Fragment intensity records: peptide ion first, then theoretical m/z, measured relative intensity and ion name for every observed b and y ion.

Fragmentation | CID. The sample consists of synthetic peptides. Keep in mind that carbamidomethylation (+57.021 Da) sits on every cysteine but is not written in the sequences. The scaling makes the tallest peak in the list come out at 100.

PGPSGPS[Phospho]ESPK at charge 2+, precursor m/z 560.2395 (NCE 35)
244.166 2 y2
331.198 2 y3
434.676 4 y8++
460.240 1 y4
483.202 3 y9++
493.241 1 b6
511.713 100 y10++
724.291 1 y6
781.313 2 y7

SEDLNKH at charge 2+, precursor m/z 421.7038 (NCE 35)
156.077 44 y1
217.082 52 b2
256.153 4 y4++
284.172 5 y2
313.666 73 y5++
332.109 41 b3
344.169 33 b6++
378.188 27 y6++
398.215 25 y3
445.193 6 b4
511.299 31 y4
559.236 13 b5
626.326 100 y5
687.331 4 b6
755.368 2 y6

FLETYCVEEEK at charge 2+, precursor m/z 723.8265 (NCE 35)
261.160 28 b2
276.155 5 y2
390.202 18 b3
405.198 13 y3
478.705 2 y7++
491.250 16 b4
534.241 34 y4
593.750 11 y9++
633.309 18 y5
650.292 4 y10++
654.313 17 b5
793.340 69 y6
814.344 5 b6
913.412 9 b7
956.403 55 y7
1042.455 11 b8
1057.451 77 y8
1171.498 6 b9
1186.493 100 y9
1299.577 2 y10
1300.540 5 b10

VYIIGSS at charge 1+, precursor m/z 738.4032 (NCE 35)
263.139 24 b2
363.187 52 y4
376.223 65 b3
476.271 26 y5
489.307 81 b4
546.329 97 b5
633.361 100 b6
639.335 4 y6

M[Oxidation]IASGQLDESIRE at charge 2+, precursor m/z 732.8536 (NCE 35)
261.127 18 b2
304.162 28 y2
332.164 34 b3
374.677 2 y6++
417.246 11 y3
419.196 10 b4
431.219 1 y7++
476.217 4 b5
495.249 3 y8++
504.278 44 y4
523.759 4 y9++
567.275 16 y10++
602.794 17 y11++
604.276 17 b6
633.320 30 y5
659.336 95 y12++
717.360 20 b7
748.347 55 y6
832.387 20 b8
861.431 46 y7
961.430 19 b9
989.490 16 y8
1046.511 51 y9
1048.462 11 b10
1133.543 100 y10
1161.546 18 b11
1204.580 96 y11
1317.647 2 b12

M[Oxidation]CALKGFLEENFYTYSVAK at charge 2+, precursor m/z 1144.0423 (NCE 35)
379.110 13 b3
404.250 4 y4
492.194 5 b4
546.772 2 y9++
567.314 6 y5
611.293 1 y10++
620.289 4 b5
655.299 1 b11++
668.361 9 y6
677.311 4 b6
728.834 2 b12++
732.356 4 y12++
810.365 4 b13++
824.379 11 b7
831.425 13 y7
834.401 6 y14++
860.889 2 b14++
898.449 11 y15++
937.463 9 b8
942.421 2 b15++
954.991 12 y16++
978.493 14 y8
985.937 4 b16++
990.509 13 y17++
1035.471 4 b17++
1066.506 20 b9
1070.525 9 y18++
1092.536 19 y9
1195.549 9 b10
1221.579 23 y10
1309.592 10 b11
1350.621 33 y11
1456.660 8 b12
1463.705 40 y12
1610.774 13 y13
1619.723 9 b13
1667.795 100 y14
1720.771 1 b14
1795.890 25 y15
1883.834 10 b15
1908.974 4 y16
1970.866 3 b16
1980.011 5 y17

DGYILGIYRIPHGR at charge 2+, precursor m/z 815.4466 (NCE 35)
336.119 3 b3
449.203 2 b4
466.252 8 y4
579.336 3 y5
591.349 2 y10++
728.391 1 b13++
729.422 1 y12++
757.933 100 y13++
1051.557 10 b9
1164.641 7 b10
1455.774 2 b13

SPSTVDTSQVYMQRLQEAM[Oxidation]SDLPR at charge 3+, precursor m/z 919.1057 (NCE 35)
272.172 1 y2
367.679 2 y6++
373.172 3 b4
385.256 11 y3
403.197 1 y7++
467.719 2 y8++
472.240 5 b5
500.283 5 y4
531.748 2 y9++
587.315 8 y5
588.290 4 y10++
666.340 7 y11++
688.315 5 b7
730.370 10 y12++
734.350 5 y6
775.347 4 b8
790.872 11 b14++
795.890 10 y13++
805.387 11 y7
847.414 8 b15++
877.422 38 y14++
903.405 9 b9
911.444 8 b16++
926.956 3 y15++
934.430 5 y8
975.965 4 b17++
990.985 9 y16++
1002.474 11 b10
1011.483 4 b18++
1034.501 25 y17++
1062.488 6 y9
1085.025 30 y18++
1128.517 3 b20++
1142.538 100 y19++
1165.537 3 b11
1175.573 3 y10
1186.031 6 b21++
1192.073 41 y20++
1242.597 29 y21++
1286.113 21 y22++
1291.099 4 b23++
1296.578 9 b12
1331.674 1 y11
1334.639 1 y23++

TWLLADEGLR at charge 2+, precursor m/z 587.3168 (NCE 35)
175.119 2 y1
288.134 62 b2
345.224 10 y3
401.218 41 b3
443.753 3 y8++
474.267 16 y4
514.302 20 b4
536.793 3 y9++
660.331 65 y6
700.366 4 b6
773.415 68 y7
829.409 4 b7
886.499 100 y8
999.515 4 b9

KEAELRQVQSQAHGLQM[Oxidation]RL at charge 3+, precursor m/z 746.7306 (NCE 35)
435.238 38 y3
563.297 25 y4
649.347 25 b11++
676.381 38 y5
684.865 75 b12++
727.410 38 b6
733.403 100 y6
753.395 38 b13++
781.905 25 b14++
834.442 25 y14++
838.447 50 b15++
870.461 62 y7
890.984 50 y15++
902.477 25 b16++
941.499 25 y8
954.537 25 b8
955.505 25 y16++
991.023 88 y17++
1055.545 75 y18++
1082.595 12 b9
1368.723 25 b12

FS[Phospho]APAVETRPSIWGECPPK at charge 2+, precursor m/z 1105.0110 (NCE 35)
341.218 19 y3
386.111 2 b3
483.164 3 b4
501.249 19 y4
520.234 1 b9++
554.201 2 b5
568.760 6 b10++
612.276 3 b11++
630.292 2 y5
653.269 1 b6
663.835 1 y11++
668.818 6 b12++
687.313 7 y6
714.359 1 y12++
761.858 5 b13++
778.880 5 y13++
782.312 10 b7
790.369 8 b14++
854.890 2 b15++
863.933 10 y15++
873.392 19 y7
883.360 2 b8
912.459 58 y16++
934.906 9 b16++
947.978 76 y17++
983.432 9 b17++
986.476 3 y8
1031.477 15 y18++
1039.461 13 b9
1073.508 100 y9
1136.514 3 b10
1170.561 16 y10
1223.546 4 b11
1326.662 8 y11
1336.630 2 b12
1427.710 9 y12
1522.709 3 b13
1556.753 8 y13
1655.821 2 y14
1708.773 10 b15
1726.858 6 y15
1823.911 1 y16
1868.804 6 b16

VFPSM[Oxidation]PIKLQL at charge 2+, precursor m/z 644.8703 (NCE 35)
247.144 2 b2
501.340 3 y4
521.802 100 y9++
578.264 4 b5
579.323 13 b10++
595.336 2 y10++
711.476 8 y6
788.401 2 b7
858.512 1 y7
916.496 1 b8
1029.580 2 b9
1042.597 7 y9

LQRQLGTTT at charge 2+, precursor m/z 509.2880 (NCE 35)
221.113 10 y2
242.150 9 b2
322.161 3 y3
379.182 8 y4
398.251 8 b3
399.235 8 b7++
449.759 80 b8++
452.746 10 y8++
492.266 100 y5
526.310 9 b4
620.325 4 y6
639.394 57 b5
696.415 11 b6
776.426 26 y7
797.463 38 b7
898.510 15 b8
904.485 3 y8